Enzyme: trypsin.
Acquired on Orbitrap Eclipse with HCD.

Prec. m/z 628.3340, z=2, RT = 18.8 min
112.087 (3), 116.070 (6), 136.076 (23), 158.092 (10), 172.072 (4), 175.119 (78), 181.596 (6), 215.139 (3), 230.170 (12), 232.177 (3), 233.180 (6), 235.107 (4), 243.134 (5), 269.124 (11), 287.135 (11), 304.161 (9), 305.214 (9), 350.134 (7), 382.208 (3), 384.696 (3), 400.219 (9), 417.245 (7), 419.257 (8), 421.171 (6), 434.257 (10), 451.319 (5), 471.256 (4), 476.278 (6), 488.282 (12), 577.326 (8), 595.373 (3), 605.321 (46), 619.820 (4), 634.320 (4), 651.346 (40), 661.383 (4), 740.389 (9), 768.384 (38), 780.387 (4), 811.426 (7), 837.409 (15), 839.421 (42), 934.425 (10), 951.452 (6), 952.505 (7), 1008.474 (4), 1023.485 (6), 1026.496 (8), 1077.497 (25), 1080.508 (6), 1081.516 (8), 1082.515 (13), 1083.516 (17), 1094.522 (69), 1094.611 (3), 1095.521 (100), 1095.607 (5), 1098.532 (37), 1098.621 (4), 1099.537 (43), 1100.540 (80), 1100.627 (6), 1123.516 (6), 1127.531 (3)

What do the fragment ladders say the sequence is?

In neutral form, the 2+ precursor at m/z 628.3340 has a mass of 1254.653 Da.

y ions read from the C-terminal end; the starting point is water plus a proton (19.018):
y1 175.119: +156.101 = R
y2 304.161: +129.042 = E
y3 417.245: +113.084 = L/I
y4 488.282: +71.037 = A
y5 651.346: +163.064 = Y
y6 780.387: +129.041 = E
y7 837.409: +57.022 = G
The last y ion falls 418.25 short of MH+, which corresponds to N with the terminal +304.21

The b ladder begins at 1.007 (a proton) and is read from the N-terminus:
b1 419.257: +418.250 = N with the terminal +304.21
b2 476.278: +57.021 = G
b3 605.321: +129.043 = E
b4 768.384: +163.063 = Y
b5 839.421: +71.037 = A
b6 952.505: +113.084 = L/I
Subtract the last b ion from the whole peptide (MH+, less water): 285.15 = tentatively E + R, or V + W, order unknown

(tmtpro)-NGEYALER, calculated mass 1254.653 Da, is the peptide that was matched. Telling L from I takes more than these masses.

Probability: 99%
Peak identities: y1 175.119 | y2 304.161 | y3 417.245 | y4 488.282 | y5 651.346 | y6 780.387 | y7 837.409 | b1 419.257 | b2 476.278 | b3 605.321 | b4 768.384 | b5 839.421 | b6 952.505 | y1-NH3 158.092 | y2-NH3 287.135 | y3-NH3 400.219 | y4-NH3 471.256 | y5-NH3 634.320 | a3 577.326 | a4 740.389 | a5 811.426 | parent-NH3 2+ 619.820 | int. GEY 350.134 | int. GEYA 421.171 | immonium R-NH3 112.087 | immonium Y 136.076 | tag ion 305.214